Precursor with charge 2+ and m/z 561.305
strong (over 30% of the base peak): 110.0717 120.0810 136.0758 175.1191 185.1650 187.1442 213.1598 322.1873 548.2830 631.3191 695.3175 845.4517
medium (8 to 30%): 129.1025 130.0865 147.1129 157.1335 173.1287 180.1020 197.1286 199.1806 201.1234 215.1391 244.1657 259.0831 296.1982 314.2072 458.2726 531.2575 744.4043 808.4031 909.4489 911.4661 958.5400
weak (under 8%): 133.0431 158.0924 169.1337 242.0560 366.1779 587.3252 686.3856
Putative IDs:
1) VLTLM[+15.9949]PEFR, probability 99%
Monoisotopic mass: 1120.5951 Da
Explained intensity: 71%
Bonds covered: 6 of 8
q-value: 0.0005
From protein: 1-Cys peroxiredoxin (LOC118267240, A0A2H1WM86)
Position in protein: 51-59
Species: Spodoptera frugiperda
Interpreted peaks:
y1+: 175.1191
y2+: 322.1873
y4+: 548.2830
y5+: 695.3175
y6+: 808.4031
y7+: 909.4489
b2+: 213.1598
b3+: 314.2072
y1-NH3+: 158.0924
y4-NH3+: 531.2575
y5-CH4SO+: 631.3191
y6-CH4SO+: 744.4043
y7-CH4SO+: 845.4517
y8-CH4SO+: 958.5400
b3-H2O+: 296.1982
a2+: 185.1650
internal LT-CO: 187.1442
internal LT-H2O: 197.1286
internal LT: 215.1391
F immonium: 120.0810

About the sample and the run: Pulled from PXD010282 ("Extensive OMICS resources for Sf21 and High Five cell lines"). The study's record names Spodoptera frugiperda and Trichoplusia ni. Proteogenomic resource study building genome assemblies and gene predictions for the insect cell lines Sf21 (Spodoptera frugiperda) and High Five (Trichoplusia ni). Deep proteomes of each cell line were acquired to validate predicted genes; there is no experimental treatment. Experimental condition: strain: Sf21; material: cells; extract: tryptic peptides, high pH reversed-phase prefractionated; method: MaxQuant Andromeda peak list, HCD FTMS. Digestion protease: trypsin. The peak lists were processed by MaxQuant, which moves fragments of known charge to their 1+ m/z.